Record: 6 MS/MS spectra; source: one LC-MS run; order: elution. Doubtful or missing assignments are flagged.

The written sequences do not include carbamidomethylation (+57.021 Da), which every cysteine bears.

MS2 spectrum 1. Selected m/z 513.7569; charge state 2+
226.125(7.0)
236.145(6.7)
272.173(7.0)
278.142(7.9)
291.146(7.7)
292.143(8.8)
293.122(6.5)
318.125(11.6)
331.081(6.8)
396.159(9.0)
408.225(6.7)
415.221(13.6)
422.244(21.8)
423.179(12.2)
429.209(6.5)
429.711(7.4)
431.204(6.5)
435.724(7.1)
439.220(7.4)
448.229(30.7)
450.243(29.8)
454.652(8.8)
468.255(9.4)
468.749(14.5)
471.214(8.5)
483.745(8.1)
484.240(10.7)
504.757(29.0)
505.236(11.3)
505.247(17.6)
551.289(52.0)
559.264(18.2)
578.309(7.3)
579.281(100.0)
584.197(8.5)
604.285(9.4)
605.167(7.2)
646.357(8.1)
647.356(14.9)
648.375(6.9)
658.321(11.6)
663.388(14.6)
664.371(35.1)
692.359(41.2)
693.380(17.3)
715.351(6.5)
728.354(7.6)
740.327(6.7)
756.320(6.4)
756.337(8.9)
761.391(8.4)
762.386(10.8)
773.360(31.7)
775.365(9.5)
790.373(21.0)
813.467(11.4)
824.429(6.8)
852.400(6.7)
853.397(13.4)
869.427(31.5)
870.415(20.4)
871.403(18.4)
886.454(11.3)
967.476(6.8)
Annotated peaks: 236.145 b2-18, 318.125 y2-17, 431.204 y3-17, 448.229 y3, 450.243 b4, 504.757 parent-18^2, 505.247 parent-17^2, 551.289 a5, 559.264 y4-18, 579.281 b5, 658.321 y5-18, 664.371 a6, 692.359 b6, 756.337 y6-17, 773.360 y6, 852.400 b7, 853.397 y7-17, 870.415 y7
Possible peptides:
- RPN(-17.03)VELCR (leaning)

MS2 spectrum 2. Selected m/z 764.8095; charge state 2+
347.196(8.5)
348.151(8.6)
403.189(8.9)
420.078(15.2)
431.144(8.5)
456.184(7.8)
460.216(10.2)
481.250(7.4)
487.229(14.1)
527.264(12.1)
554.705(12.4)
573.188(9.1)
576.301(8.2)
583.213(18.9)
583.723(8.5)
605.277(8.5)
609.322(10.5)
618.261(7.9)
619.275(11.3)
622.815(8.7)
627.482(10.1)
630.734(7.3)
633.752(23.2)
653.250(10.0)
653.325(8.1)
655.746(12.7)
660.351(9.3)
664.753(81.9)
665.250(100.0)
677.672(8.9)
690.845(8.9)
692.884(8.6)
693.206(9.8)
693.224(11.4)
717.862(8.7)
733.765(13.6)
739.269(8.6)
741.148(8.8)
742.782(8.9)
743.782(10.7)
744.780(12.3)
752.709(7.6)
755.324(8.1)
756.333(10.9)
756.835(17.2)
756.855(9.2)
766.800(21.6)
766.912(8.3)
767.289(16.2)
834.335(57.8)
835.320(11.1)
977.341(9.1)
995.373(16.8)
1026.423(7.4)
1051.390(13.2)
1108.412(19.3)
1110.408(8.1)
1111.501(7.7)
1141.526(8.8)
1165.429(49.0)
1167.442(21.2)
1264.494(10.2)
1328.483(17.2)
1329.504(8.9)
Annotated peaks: 403.189 b4-18, 460.216 b5-18, 487.229 y4, 554.705 y10^2, 583.213 y11^2, 618.261 y5, 655.746 y12-18^2, 664.753 y12^2, 665.250 y12^2 iso1, 834.335 y7, 1051.390 y9, 1108.412 y10, 1165.429 y11, 1264.494 y12-64, 1328.483 y12
Possible peptides:
- TVYGGGCSEMLM(+15.99)AH (fairly confident)
- TVYGGGCSEM(+15.99)LMAH (doubtful)
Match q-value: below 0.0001

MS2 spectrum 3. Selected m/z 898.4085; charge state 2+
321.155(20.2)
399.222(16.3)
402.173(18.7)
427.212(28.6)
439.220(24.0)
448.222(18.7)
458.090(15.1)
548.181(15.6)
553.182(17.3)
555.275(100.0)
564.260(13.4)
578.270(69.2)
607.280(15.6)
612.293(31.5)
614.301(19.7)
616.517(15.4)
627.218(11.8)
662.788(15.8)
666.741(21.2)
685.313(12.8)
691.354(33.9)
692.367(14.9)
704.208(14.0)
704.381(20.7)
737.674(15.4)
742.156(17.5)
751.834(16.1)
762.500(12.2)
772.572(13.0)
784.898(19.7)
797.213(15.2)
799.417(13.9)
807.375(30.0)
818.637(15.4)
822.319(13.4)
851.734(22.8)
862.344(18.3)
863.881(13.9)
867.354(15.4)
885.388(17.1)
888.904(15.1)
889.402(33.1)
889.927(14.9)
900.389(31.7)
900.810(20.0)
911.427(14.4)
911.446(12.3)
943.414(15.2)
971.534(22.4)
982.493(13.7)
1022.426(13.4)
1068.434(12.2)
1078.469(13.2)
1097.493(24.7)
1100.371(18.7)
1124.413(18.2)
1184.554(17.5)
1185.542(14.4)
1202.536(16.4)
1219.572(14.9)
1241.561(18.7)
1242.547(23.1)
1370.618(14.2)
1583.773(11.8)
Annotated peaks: 399.222 a4, 427.212 b4, 555.275 b5, 578.270 y5, 612.293 b6, 685.313 y13^2, 691.354 y6, 885.388 b9, 889.402 parent-18^2, 911.446 y8, 982.493 y9, 1097.493 y10, 1184.554 y11, 1241.561 y12
Possible peptides:
- (+26.02)-TGIEQGSDAGYLSESQK (fairly confident)
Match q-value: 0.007

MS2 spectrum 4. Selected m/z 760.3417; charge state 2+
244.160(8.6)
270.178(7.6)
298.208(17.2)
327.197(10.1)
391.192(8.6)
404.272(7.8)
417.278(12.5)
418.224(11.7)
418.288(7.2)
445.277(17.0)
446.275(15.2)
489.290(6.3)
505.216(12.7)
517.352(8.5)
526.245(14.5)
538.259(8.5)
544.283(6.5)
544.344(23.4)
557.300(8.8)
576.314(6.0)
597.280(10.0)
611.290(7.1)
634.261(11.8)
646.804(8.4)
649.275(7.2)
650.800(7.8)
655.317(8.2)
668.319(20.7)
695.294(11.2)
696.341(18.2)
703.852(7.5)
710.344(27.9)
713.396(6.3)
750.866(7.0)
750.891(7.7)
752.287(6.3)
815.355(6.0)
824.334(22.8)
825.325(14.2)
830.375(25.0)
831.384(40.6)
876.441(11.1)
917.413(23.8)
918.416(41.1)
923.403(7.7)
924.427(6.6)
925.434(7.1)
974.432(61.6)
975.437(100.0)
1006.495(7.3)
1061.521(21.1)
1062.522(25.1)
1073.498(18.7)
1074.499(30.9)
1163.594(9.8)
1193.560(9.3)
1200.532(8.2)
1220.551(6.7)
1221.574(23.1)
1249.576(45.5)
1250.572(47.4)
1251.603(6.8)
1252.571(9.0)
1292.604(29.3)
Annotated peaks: 526.245 b5, 597.280 b6, 695.294 y6, 824.334 y7, 923.403 y8
Possible peptides:
- PGLEEAVESACAMR (leaning)

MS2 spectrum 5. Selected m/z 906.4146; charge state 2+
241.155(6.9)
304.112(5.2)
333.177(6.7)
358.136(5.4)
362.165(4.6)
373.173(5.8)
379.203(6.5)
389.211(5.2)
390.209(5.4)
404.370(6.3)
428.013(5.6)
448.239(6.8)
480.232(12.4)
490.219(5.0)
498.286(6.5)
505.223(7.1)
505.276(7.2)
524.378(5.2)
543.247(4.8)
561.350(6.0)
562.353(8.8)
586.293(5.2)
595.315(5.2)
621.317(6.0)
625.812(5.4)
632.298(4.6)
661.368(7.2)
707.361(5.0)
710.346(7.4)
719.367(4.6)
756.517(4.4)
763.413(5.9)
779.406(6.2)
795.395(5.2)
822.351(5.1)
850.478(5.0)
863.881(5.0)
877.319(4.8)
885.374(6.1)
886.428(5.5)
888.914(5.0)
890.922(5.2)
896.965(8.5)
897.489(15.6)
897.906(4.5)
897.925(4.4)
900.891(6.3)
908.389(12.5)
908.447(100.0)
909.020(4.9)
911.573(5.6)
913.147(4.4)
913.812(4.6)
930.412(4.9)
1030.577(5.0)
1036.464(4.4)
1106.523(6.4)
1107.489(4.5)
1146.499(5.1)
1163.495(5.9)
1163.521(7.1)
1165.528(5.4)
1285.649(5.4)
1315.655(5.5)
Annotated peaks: 333.177 y3, 886.428 y8-18, 897.906 parent-17^2, 908.389 b9, 1106.523 y10, 1146.499 y11-17, 1163.521 y11
Possible peptides:
- VSTDFVGDSHSSIFDAK (tentative)

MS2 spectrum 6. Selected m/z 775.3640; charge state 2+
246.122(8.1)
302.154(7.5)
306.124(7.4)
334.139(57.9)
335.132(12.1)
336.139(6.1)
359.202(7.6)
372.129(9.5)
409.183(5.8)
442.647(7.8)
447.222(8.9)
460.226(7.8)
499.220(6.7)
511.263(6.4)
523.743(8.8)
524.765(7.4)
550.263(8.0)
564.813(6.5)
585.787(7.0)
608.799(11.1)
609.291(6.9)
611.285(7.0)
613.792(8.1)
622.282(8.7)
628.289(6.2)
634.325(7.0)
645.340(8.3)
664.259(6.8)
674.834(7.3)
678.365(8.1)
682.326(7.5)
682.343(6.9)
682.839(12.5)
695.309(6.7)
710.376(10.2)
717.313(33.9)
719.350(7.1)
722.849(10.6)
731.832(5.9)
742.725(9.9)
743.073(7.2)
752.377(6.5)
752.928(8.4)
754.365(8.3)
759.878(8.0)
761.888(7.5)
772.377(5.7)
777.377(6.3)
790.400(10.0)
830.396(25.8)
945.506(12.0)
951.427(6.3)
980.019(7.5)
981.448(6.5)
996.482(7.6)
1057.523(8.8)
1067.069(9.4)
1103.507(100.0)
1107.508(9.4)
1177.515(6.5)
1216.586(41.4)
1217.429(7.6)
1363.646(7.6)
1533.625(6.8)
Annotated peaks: 334.139 b3, 447.222 b4, 523.743 y8^2, 608.799 y10^2, 682.343 y11^2, 717.313 y5, 830.396 y6, 996.482 b9, 1103.507 y9, 1107.508 b10-18, 1216.586 y10, 1363.646 y11
Possible peptides:
- DAFLGS(-18.01)FLYEYSR (fairly confident)
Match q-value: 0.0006

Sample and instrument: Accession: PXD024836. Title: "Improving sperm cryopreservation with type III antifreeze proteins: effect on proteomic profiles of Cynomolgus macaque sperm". The study asks how antifreeze protein III (AFP III) protects cynomolgus macaque sperm during cryopreservation. Sperm proteomes of three groups were compared: fresh sperm, sperm frozen-thawed without AFP III, and sperm frozen-thawed with 0.1 µg/ml AFP III. Washed sperm were sonicated in lysis buffer, and protein was quantified by BCA and digested with trypsin. Peptides were separated on a 25 cm C18 column with a nanoElute UHPLC and analysed label-free on a timsTOF Pro in PASEF mode. Recorded for this sample: organism: Macaca fascicularis; material: sperm. Digestion of the proteins employed trypsin. Run on timsTOF Pro.